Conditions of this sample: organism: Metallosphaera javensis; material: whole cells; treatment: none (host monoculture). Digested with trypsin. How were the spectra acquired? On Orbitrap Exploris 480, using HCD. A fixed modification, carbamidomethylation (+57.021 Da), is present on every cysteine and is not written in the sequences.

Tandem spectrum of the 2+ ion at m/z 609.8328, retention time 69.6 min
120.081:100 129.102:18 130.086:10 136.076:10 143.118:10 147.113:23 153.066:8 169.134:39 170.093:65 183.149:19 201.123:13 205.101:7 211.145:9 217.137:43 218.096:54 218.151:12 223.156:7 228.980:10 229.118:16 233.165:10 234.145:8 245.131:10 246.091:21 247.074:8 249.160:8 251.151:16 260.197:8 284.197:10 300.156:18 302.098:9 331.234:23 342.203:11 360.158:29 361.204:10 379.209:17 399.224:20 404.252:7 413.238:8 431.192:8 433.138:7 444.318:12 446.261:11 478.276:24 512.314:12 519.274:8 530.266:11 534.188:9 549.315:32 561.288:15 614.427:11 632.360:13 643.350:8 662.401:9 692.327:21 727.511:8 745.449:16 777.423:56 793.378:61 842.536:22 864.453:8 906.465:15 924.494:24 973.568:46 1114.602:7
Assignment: no reliable match
Observed mass: 1217.651 Da